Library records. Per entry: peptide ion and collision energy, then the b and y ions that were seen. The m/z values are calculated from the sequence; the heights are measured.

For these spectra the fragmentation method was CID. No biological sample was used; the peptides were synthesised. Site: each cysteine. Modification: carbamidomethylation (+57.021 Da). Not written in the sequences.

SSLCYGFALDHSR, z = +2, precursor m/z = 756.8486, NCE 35
262.15 8 y2
288.16 7 b3
399.21 30 y3
423.22 4 y7^2
448.19 11 b4
514.24 49 y4
533.26 4 y9^2
611.25 9 b5
613.27 34 y10^2
626.28 26 b11^2
627.32 62 y5
668.27 9 b6
669.79 50 b12^2
669.82 50 y11^2
698.36 51 y6
713.33 37 y12^2
815.34 13 b7
845.43 28 y7
886.38 5 b8
902.45 100 y8
999.46 6 b9
1065.51 61 y9
1114.49 6 b10
1225.54 19 y10
1251.55 15 b11
1338.58 10 b12
1338.63 10 y11
1425.66 1 y12

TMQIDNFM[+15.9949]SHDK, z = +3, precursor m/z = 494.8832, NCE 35
147.11 2 y1
200.10 5 y3^2
233.10 9 b2
262.14 1 y2
317.14 1 y5^2
361.15 2 b3
390.67 1 y6^2
399.20 1 y3
447.69 3 y7^2
474.24 4 b4
486.23 27 y4
505.21 4 y8^2
561.75 17 y9^2
589.27 1 b5
611.26 1 b10^2
625.78 100 y10^2
633.27 1 y5
668.77 4 b11^2
691.30 6 y11^2
703.31 1 b6
780.33 1 y6
850.38 1 b7
894.38 1 y7
997.41 1 b8
1009.40 1 y8
1122.49 1 y9

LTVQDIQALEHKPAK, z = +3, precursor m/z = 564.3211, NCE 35
215.14 40 b2
218.15 1 y2
290.68 3 y5^2
314.21 2 b3
315.20 8 y3
411.75 1 y7^2
442.27 5 b4
443.30 5 y4
511.29 8 y9^2
557.29 1 b5
567.84 6 y10^2
580.36 6 y5
670.38 2 b6
688.88 2 b12^2
689.38 100 y12^2
709.40 5 y6
738.91 3 y13^2
772.93 9 b14^2
789.44 92 y14^2
798.44 2 b7
822.48 2 y7
869.47 2 b8
893.52 3 y8
982.56 1 b9
1021.58 1 y9
1111.60 1 b10
1134.66 1 y10
1248.66 1 b11
1249.69 1 y11
1376.75 1 b12
1377.75 1 y12

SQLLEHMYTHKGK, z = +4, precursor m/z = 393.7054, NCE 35
147.11 1 y1
157.10 1 y4^3
166.62 1 y3^2
204.13 1 y2
216.10 9 b2
235.15 1 y4^2
245.14 1 y6^3
285.67 1 y5^2
329.18 1 b3
332.23 1 y3
334.50 1 y8^3
354.69 1 b6^2
377.52 1 y9^3
414.20 1 b10^3
415.21 11 y10^3
420.21 1 b7^2
432.72 2 y7^2
442.27 1 b4
452.91 100 y11^3
469.29 1 y4
475.90 1 b12^3
495.59 2 y12^3
501.25 3 y8^2
501.74 3 b8^2
552.26 1 b9^2
565.77 7 y9^2
570.34 1 y5
571.31 1 b5
620.79 1 b10^2
622.32 3 y10^2
678.86 1 y11^2
708.37 1 b6
733.40 1 y6
864.44 1 y7
1001.50 1 y8
1002.47 1 b8